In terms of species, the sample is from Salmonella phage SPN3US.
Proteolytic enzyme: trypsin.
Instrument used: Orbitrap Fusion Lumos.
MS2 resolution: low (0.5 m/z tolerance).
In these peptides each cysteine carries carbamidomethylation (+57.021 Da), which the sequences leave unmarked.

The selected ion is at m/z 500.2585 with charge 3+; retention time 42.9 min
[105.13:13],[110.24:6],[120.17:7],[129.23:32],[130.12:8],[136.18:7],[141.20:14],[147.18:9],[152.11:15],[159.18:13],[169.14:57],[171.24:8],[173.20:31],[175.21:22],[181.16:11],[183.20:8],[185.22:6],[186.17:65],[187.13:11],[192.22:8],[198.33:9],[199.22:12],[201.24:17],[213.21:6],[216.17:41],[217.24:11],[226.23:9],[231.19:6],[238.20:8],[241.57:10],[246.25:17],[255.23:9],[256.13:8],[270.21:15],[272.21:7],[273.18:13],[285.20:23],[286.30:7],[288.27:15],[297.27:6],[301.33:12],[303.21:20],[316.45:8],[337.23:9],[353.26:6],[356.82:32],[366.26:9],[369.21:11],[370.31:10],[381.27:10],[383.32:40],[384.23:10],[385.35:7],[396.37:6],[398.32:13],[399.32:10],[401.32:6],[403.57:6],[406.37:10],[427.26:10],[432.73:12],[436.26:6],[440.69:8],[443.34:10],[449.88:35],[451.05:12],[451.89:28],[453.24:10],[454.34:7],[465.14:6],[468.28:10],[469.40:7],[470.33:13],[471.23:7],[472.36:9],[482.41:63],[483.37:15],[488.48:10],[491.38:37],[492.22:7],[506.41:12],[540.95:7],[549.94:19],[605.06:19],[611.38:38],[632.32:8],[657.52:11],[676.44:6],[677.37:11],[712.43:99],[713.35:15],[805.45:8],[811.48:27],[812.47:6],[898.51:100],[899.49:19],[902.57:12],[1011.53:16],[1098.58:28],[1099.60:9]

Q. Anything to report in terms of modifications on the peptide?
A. No reportable modification.

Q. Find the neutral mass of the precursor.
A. A neutral mass of 1497.754 Da follows from (m/z − 1.00728) × 3.

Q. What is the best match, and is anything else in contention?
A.
  GQSQSISVTEVHAR 99%

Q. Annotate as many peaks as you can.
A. 175.21 [y1], 246.25 [y2], 383.32 [y3], 482.41 [y4], 611.38 [y5], 712.43 [y6], 356.82 [y6(2+)], 811.48 [y7], 406.37 [y7(2+)], 898.51 [y8], 449.88 [y8(2+)], 1011.53 [y9], 506.41 [y9(2+)], 657.52 [y12(2+)], 186.17 [b2], 273.18 [b3], 401.32 [b4], 366.26 [y3-NH3], 540.95 [y10-H2O(2+)], 169.14 [b2-NH3], 549.94 [y10(2+) or b11-H2O(2+)], 1098.58 [y10 or b11-H2O], 110.24 [imm. H], 483.37 [y4 iso1], 713.35 [y6 iso1], 812.47 [y7 iso1], 899.49 [y8 iso1]

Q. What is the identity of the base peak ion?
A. Peak at m/z 898.51, assigned y8: the last 8 residues (SVTEVHAR), charge 1+.

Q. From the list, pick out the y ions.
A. y1, y2, y3, y4, y5, y6, y7, y8, y9 and y12.

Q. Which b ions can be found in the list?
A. b2, b3 and b4.